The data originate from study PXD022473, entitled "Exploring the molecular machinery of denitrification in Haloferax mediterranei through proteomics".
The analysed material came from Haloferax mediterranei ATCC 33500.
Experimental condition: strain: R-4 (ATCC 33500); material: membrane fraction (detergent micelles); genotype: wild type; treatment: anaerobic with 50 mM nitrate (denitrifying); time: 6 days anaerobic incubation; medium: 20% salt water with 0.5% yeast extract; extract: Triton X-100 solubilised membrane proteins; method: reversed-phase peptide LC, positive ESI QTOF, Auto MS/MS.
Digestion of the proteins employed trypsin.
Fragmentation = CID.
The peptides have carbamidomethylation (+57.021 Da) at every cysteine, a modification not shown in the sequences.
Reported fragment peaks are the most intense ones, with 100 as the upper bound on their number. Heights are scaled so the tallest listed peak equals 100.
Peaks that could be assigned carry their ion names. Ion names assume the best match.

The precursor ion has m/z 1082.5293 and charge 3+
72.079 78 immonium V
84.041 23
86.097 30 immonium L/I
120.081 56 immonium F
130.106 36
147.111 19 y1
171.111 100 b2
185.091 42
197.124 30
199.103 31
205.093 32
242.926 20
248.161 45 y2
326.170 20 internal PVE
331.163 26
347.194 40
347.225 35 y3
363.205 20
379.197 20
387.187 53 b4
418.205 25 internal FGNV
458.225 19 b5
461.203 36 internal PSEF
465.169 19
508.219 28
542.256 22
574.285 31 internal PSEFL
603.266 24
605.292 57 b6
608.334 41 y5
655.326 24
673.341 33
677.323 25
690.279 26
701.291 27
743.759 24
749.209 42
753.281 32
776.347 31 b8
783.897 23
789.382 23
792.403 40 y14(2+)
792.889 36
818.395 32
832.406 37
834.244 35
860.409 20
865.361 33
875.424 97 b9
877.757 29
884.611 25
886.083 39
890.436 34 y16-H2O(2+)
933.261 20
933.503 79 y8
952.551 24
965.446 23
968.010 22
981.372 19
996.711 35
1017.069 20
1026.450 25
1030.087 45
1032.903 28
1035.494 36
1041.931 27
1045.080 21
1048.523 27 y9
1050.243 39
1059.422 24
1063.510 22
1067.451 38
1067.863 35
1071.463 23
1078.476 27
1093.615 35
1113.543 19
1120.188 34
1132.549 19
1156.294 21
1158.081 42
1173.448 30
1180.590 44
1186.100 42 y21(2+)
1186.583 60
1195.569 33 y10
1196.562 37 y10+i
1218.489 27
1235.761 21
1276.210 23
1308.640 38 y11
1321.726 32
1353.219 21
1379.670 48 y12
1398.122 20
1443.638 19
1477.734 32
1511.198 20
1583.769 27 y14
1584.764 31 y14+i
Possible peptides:
  AVTDAFGNVPSEFLDVGFALM[+15.9949]DPVENFVTK (0.99)
PTMs: oxidation on M21; Molecular formula: C148H221N33O47S; Error: +0.7 ppm; Intensity explained: 37%; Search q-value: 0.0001; Source protein: Poly(3-hydroxyalkanoate) polymerase subunit PhaC (phaC, I3R9Z4); Protein positions: 199-228